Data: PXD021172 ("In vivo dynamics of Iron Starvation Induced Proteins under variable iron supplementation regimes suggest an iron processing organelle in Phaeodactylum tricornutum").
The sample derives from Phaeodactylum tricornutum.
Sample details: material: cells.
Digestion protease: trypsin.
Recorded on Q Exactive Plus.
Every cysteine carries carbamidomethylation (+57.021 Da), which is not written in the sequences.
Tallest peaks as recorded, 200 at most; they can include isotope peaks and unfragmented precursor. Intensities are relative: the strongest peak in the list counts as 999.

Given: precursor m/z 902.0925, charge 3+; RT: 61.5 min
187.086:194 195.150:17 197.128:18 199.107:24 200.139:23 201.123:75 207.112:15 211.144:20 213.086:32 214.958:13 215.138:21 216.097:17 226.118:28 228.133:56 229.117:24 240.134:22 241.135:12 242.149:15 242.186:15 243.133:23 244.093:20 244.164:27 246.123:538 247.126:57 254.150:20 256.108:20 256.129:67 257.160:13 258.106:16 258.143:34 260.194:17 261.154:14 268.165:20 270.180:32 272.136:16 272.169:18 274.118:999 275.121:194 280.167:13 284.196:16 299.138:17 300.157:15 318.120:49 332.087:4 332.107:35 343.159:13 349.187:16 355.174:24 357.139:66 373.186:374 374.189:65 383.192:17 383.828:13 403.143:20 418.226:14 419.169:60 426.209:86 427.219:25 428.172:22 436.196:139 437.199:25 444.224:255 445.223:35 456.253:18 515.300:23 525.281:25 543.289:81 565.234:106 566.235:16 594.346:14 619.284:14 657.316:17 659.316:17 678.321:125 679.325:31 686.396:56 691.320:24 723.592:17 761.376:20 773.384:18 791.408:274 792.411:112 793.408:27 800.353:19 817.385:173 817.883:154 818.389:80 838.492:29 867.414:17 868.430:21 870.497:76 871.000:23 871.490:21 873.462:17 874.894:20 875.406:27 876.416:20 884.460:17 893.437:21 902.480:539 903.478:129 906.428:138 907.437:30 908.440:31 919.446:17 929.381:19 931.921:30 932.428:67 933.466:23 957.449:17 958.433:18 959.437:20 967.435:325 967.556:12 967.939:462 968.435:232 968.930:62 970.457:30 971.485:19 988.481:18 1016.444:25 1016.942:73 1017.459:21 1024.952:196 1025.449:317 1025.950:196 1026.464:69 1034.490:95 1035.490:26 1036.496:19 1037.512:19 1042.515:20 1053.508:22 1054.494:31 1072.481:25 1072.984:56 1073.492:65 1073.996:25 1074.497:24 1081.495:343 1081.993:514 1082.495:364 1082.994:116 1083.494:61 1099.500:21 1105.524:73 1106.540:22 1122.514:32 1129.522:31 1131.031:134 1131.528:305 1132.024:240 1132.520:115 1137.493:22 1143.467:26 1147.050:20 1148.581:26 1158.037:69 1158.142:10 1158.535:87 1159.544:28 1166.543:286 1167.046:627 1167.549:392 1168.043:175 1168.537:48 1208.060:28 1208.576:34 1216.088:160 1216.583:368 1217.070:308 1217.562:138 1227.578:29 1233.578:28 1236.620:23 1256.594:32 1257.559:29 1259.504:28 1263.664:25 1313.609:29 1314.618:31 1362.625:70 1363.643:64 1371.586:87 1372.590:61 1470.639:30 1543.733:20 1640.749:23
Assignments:
mz,ion
436.196,y3
565.234,y4
678.321,y5
791.408,y6
906.428,y7
1034.490,y8
1105.524,y9
1233.578,y10
1362.625,y11
817.385,y13++
874.894,y14++
931.921,y15++
967.435,y16++
1024.952,y17++
1081.495,y18++
1131.031,y19++
1166.543,y20++
1216.088,y21++
274.118,b2
373.186,b3
444.224,b4
543.289,b5
957.449,b17++
318.120,y2-NH3
419.169,y3-NH3
773.384,y6-H2O
1216.583,y10-NH3
958.433,y16-H2O++
1016.444,y17-NH3++
1072.481,y18-H2O++
1072.984,y18-NH3++
1122.514,y19-NH3++
1158.037,y20-NH3++
256.108,b2-H2O
355.174,b3-H2O
426.209,b4-H2O
525.281,b5-H2O
1053.508,b10-H2O
1054.494,b10-NH3
1256.594,b22-H2O++
246.123,a2
201.123,internal LD-CO
215.138,internal LE-CO
216.097,internal QD-CO
229.117,internal LD
243.133,internal LE
244.093,internal QD
258.106,internal EQ
270.180,internal VAV
272.136,internal DR
284.196,internal AVL
300.157,internal LDA
247.126,a2 iso1
275.121,b2 iso1
374.189,b3 iso1
437.199,y3 iso1
445.223,b4 iso1
566.235,y4 iso1
679.325,y5 iso1
792.411,y6 iso1
793.408,y6 iso2
817.883,y13++ iso1
818.389,y13++ iso2
907.437,y7 iso1
908.440,y7 iso2
967.939,y16++ iso1
968.435,y16++ iso2
968.930,y16++ iso3
1025.449,y17++ iso1
1025.950,y17++ iso2
1035.490,y8 iso1
1036.496,y8 iso2
1073.492,y18-NH3++ iso1
1073.996,y18-NH3++ iso2
1074.497,y18-NH3++ iso3
1081.993,y18++ iso1
1082.495,y18++ iso2
1082.994,y18++ iso3
1131.528,y19++ iso1
1132.024,y19++ iso2
1132.520,y19++ iso3
1158.535,y20-NH3++ iso1
1167.046,y20++ iso1
1167.549,y20++ iso2
1168.043,y20++ iso3
Top candidate: SWVAVLDANDRDEQAQDLLETCR
Confidence: secure
Other contenders: none in contention
Calculated mass: 2703.2559 Da
Share of listed intensity explained: 74%
Species: Phaeodactylum tricornutum
Observed mass: 2703.256 Da
Order not fixed by the main ion series: S1-W2, R11-D12, T21-R23